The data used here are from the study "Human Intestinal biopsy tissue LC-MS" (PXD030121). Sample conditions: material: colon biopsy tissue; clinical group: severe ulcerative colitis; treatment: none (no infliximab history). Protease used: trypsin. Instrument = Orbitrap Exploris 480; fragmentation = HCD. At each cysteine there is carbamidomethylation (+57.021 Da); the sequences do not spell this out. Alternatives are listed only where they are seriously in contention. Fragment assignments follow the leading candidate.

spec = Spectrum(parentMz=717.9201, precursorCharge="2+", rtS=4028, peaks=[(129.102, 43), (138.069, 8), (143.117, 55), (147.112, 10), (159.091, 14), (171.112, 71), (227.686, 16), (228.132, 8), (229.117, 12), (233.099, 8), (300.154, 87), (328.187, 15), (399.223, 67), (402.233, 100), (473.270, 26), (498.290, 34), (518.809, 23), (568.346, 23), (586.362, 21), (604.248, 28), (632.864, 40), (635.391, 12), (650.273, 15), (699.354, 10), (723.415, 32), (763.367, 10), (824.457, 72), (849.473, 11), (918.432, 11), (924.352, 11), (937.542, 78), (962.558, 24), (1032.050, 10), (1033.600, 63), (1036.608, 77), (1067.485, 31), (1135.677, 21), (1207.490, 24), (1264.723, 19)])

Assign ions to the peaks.
147.112: y1, 402.233: y4, 473.270: y5, 723.415: y7, 824.457: y8, 937.542: y9, 1036.608: y10, 518.809: y10^2, 1135.677: y11, 568.346: y11^2, 1264.723: y12, 632.864: y12^2, 171.112: b2, 300.154: b3, 399.223: b4, 498.290: b5, 849.473: b8, 962.558: b9, 1033.600: b10, 129.102: y1-H2O, 143.117: a2, 229.117: int VE, 328.187: int VEV

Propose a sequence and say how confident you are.
AVEVVITHLAPGTK
P(correct): 99%

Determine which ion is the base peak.
At m/z 402.233 the ion is y4, which denotes the last 4 residues (PGTK), charge 1+.

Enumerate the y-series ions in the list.
y1, y4, y5, y7, y8, y9, y10, y11 and y12.

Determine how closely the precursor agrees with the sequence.
Using the theoretical m/z of 717.9194, one obtains an error of +1.0 ppm.